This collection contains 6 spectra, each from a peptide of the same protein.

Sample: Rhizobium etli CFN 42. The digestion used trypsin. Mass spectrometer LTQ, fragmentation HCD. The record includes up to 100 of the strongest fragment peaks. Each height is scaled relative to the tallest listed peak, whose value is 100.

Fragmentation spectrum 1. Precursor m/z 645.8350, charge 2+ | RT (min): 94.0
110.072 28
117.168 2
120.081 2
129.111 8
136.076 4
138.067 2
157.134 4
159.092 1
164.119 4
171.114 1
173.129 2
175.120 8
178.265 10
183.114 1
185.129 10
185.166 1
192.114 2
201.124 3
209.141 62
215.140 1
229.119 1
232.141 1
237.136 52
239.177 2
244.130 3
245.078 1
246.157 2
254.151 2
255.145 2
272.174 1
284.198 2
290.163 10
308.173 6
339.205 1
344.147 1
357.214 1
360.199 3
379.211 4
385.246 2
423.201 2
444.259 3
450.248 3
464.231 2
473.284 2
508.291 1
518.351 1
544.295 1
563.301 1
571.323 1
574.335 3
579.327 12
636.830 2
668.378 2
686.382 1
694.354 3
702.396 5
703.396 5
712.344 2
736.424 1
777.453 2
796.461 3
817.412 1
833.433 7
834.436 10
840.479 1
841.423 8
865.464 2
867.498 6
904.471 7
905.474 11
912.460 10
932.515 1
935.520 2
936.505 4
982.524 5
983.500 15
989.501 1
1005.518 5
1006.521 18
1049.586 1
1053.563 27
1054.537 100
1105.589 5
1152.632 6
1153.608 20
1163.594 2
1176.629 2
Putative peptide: HVAAAFDAYLGR
ID confidence: 99%
Fragment annotation: imm(H) (110.072) | imm(F) (120.081) | imm(Y) (136.076) | internal-VA (171.114) | y1 (175.120) | a2 (209.141) | y2 (232.141) | b2 (237.136) | b3-18 (290.163) | b3 (308.173) | b4 (379.211) | b5 (450.248) | y4 (508.291) | y5 (579.327) | precursor-18^2+ (636.830) | y6 (694.354) | b7 (712.344) | y7 (841.423) | y8 (912.460) | y9 (983.500) | y10 (1054.537) | y11 (1153.608)
Apparently also in the isolation window: LAVTAMQTIGQR, 2+, precursor 644.86. Ions: b2 (185.129) | b3 (284.198) | y3 (360.199) | b4 (385.246) | y4 (473.284) | y5 (574.335) | y6 (702.396) | y7 (833.433) | y8 (904.471) | y9 (1005.518)

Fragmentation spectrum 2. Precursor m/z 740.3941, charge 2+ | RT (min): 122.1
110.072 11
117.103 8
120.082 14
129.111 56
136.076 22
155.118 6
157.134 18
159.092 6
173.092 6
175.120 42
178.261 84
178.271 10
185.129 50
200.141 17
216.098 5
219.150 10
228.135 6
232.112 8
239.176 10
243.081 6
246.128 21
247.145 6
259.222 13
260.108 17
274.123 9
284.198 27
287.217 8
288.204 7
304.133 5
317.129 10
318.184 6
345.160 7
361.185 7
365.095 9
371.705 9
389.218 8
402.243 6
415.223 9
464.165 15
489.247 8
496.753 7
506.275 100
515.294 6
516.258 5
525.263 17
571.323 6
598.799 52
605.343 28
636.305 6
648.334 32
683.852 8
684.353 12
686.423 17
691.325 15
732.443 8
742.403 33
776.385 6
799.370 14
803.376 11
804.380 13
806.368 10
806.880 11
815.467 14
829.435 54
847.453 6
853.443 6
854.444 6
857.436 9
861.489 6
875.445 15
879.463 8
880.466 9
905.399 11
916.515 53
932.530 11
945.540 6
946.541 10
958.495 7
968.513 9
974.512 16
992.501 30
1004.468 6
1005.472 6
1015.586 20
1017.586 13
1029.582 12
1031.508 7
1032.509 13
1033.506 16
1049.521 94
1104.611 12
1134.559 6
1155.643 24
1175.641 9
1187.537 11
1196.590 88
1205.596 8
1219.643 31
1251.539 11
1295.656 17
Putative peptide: LAVFGYSHVPSFR
ID confidence: 99%
Fragment annotation: imm(H) (110.072) | imm(F) (120.082) | imm(Y) (136.076) | a2 (157.134) | y1 (175.120) | b2 (185.129) | internal-VF-28 (219.150) | internal-VF (247.145) | b3 (284.198) | internal-AVF (318.184) | y6^2+ (371.705) | y7^2+ (415.223) | y4-17 (489.247) | y8^2+ (496.753) | y4 (506.275) | y9-18^2+ (516.258) | y9^2+ (525.263) | y10^2+ (598.799) | y5 (605.343) | y11^2+ (648.334) | y12^2+ (683.852) | y12^2+ iso1 (684.353) | y6 (742.403) | y7 (829.435) | a8 (847.453) | b8-18 (857.436) | b8 (875.445) | b9 (974.512) | y8 (992.501) | y9-18 (1031.508) | y9 (1049.521) | y10 (1196.590) | y11 (1295.656)

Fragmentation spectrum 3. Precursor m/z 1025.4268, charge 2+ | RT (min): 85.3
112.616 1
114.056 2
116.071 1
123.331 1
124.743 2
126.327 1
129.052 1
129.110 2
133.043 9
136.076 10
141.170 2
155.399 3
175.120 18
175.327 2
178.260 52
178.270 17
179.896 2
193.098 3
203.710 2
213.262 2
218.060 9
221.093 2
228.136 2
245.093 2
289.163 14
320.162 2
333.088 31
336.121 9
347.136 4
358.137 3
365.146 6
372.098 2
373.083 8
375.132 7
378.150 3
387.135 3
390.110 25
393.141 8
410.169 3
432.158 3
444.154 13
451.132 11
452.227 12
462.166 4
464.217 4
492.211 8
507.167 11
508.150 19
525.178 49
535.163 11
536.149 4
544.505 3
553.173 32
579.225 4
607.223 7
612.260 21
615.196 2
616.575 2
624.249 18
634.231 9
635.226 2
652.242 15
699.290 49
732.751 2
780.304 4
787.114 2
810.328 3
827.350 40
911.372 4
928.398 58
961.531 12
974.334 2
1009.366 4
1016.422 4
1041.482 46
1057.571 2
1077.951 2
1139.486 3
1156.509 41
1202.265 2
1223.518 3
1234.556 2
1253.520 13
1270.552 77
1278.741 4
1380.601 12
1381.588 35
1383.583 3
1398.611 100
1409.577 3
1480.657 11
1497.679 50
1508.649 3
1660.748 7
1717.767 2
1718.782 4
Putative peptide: C[Carbamidomethyl]GDGYVQNDLTQSC[Carbamidomethyl]YNR
ID confidence: 99%
Fragment annotation: a1 (133.043) | imm(Y) (136.076) | y1 (175.120) | internal-GY-28 (193.098) | b2 (218.060) | internal-GY (221.093) | internal-VQ (228.136) | y2 (289.163) | internal-GYV (320.162) | b3 (333.088) | internal-DGY (336.121) | internal-QND (358.137) | b4-18 (372.098) | b4 (390.110) | internal-GDGY (393.141) | y3 (452.227) | a5 (525.178) | b5-18 (535.163) | b5 (553.173) | y4 (612.260) | a6 (624.249) | b6-18 (634.231) | b6 (652.242) | y5 (699.290) | b7 (780.304) | y6-17 (810.328) | y6 (827.350) | y7-17 (911.372) | y7 (928.398) | b9 (1009.366) | precursor-18^2+ (1016.422) | y8 (1041.482) | y9-17 (1139.486) | y9 (1156.509) | y10-17 (1253.520) | y10 (1270.552) | y11-18 (1380.601) | y11-17 (1381.588) | y11 (1398.611) | y12-17 (1480.657) | y12 (1497.679) | y13 (1660.748) | y14 (1717.767) | y14 iso1 (1718.782)

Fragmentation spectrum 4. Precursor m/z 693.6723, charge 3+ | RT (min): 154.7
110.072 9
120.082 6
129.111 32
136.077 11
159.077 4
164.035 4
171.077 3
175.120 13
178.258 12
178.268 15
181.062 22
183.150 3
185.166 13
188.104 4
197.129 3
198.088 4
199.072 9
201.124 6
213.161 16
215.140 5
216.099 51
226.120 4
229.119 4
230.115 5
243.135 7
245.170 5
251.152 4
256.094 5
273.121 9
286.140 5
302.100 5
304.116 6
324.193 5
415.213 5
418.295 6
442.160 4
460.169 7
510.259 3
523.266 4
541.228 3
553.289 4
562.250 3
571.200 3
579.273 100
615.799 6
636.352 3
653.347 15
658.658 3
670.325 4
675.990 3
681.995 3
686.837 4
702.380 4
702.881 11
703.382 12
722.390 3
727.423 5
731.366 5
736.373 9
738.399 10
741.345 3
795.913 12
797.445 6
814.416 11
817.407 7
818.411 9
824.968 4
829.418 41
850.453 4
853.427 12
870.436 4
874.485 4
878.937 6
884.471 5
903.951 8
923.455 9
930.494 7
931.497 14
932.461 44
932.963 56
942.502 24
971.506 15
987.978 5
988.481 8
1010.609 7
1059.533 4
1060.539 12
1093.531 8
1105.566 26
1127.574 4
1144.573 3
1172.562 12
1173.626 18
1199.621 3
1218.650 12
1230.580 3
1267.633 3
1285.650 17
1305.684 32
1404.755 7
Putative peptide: SQGTDDAVSLYLHIPFC[Carbamidomethyl]R
ID confidence: 99%
Fragment annotation: imm(H) (110.072) | imm(F) (120.082) | imm(Y) (136.077) | internal-GT (159.077) | y1 (175.120) | a2 (188.104) | b2-18 (198.088) | b2-17 (199.072) | internal-SL (201.124) | b2 (216.099) | internal-LH (251.152) | b3-17 (256.094) | b3 (273.121) | internal-DAV (286.140) | internal-DDA (302.100) | y6^2+ (415.213) | y8^2+ (553.289) | y4-17 (562.250) | y4 (579.273) | y10^2+ (653.347) | y11^2+ (702.881) | y11^2+ iso1 (703.382) | y12^2+ (738.399) | y13^2+ (795.913) | y6 (829.418) | y14^2+ (853.427) | y15^2+ (903.951) | y16-18^2+ (923.455) | y16^2+ (932.461) | y16^2+ iso1 (932.963) | y7 (942.502) | y17-17^2+ (987.978) | y17-17^2+ iso1 (988.481) | y8 (1105.566) | y9 (1218.650) | y10 (1305.684) | y11 (1404.755)
Apparently also in the isolation window: LVLELDGEIVER, 2+, precursor 692.89. Ions: b2 (213.161) | y6 (702.380) | y7 (817.407) | y8 (930.494) | y9 (1059.533)

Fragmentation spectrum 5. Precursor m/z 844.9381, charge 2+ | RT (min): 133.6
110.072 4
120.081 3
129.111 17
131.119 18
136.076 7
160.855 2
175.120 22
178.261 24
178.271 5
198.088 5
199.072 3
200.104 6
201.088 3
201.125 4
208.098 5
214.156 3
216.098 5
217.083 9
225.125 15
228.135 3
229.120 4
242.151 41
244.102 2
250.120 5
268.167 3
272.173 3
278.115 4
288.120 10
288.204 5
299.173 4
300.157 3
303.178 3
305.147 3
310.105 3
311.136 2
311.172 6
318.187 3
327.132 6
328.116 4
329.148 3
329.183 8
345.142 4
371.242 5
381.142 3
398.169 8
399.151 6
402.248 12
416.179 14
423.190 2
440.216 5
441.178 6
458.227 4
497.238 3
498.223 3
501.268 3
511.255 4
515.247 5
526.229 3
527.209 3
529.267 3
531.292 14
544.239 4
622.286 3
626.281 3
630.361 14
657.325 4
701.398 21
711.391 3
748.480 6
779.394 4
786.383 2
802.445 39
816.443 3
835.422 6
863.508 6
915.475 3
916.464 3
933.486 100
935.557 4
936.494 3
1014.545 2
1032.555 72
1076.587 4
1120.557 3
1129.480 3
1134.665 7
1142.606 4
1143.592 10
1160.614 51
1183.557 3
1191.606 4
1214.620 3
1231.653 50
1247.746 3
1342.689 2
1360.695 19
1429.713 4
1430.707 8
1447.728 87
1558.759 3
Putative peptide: IQSEAQVMTAVENLR
ID confidence: 99%
Fragment annotation: y1 (175.120) | internal-QS-18 (198.088) | internal-SE-18 (199.072) | internal-AQ (200.104) | internal-EA (201.088) | internal-VE-28 (201.125) | a2 (214.156) | internal-QS (216.098) | internal-SE (217.083) | b2-17 (225.125) | internal-QV (228.135) | internal-VE (229.120) | b2 (242.151) | internal-SEA (288.120) | y2 (288.204) | internal-AQV (299.173) | internal-AVE (300.157) | internal-EAQ-18 (311.136) | b3-18 (311.172) | internal-QSE-18 (327.132) | internal-EAQ (329.148) | b3 (329.183) | internal-QSE (345.142) | y3 (402.248) | internal-QSEA (416.179) | b4-18 (440.216) | b4 (458.227) | a5 (501.268) | b5-18 (511.255) | b5 (529.267) | y4 (531.292) | y5 (630.361) | b6 (657.325) | y6 (701.398) | y14-18^2+ (779.394) | y7 (802.445) | y8-18 (915.475) | y8-17 (916.464) | y8 (933.486) | y9-18 (1014.545) | y9 (1032.555) | y10-18 (1142.606) | y10-17 (1143.592) | y10 (1160.614) | y11-17 (1214.620) | y11 (1231.653) | y12-18 (1342.689) | y12 (1360.695) | y13-18 (1429.713) | y13-17 (1430.707) | y13 (1447.728) | y14-17 (1558.759)

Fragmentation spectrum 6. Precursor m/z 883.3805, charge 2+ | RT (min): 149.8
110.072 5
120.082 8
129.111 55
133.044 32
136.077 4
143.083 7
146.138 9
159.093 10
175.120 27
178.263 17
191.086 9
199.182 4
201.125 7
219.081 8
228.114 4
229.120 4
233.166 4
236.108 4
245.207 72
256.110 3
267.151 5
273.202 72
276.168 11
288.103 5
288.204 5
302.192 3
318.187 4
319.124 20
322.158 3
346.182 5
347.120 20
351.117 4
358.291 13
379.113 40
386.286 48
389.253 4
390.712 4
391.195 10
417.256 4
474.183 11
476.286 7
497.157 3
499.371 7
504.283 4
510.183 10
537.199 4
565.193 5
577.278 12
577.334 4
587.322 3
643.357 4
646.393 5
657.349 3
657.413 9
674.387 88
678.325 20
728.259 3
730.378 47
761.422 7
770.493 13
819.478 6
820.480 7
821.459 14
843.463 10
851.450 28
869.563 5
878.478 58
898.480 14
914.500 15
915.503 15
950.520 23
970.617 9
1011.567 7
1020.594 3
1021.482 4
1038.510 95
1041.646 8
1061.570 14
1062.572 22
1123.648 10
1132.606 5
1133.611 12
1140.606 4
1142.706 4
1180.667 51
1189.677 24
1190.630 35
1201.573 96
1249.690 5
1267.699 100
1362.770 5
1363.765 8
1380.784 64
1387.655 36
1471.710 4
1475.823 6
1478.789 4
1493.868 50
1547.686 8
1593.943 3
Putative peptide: SMC[Carbamidomethyl]WYC[Carbamidomethyl]GFPTSITR
ID confidence: 99%
Fragment annotation: imm(F) (120.082) | imm(C(cam)) (133.044) | imm(Y) (136.077) | imm(W) (159.093) | y1 (175.120) | a2 (191.086) | b2 (219.081) | y2 (276.168) | a3 (351.117) | b3 (379.113) | y3 (389.253) | y4 (476.286) | internal-C[Carbamidomethyl]WY (510.183) | a4 (537.199) | b4 (565.193) | y5 (577.334) | y6 (674.387) | b5 (728.259) | y7 (821.459) | y8 (878.478) | y9-17 (1021.482) | y9 (1038.510) | y10 (1201.573) | y11 (1387.655) | y12 (1547.686)
Apparently also in the isolation window: FFDDTELHDLASSIR, 2+, precursor 883.43. Ions: y2 (288.204) | y6 (646.393) | y7 (761.422) | y8 (898.480) | y9 (1011.567) | y10 (1140.606) | y13 (1471.710)

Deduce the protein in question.
Coproporphyrinogen-III oxidase (RHE_PD00262, Q8KLE7).

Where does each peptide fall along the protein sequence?
SQGTDDAVSLYLHIPFCR (61-78), SMCWYCGFPTSITR (79-92), IQSEAQVMTAVENLR (201-215), LAVFGYSHVPSFR (253-265), CGDGYVQNDLTQSCYNR (348-364), HVAAAFDAYLGR (450-461).

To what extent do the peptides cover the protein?
Coverage by residue: 89 of 464 (19%).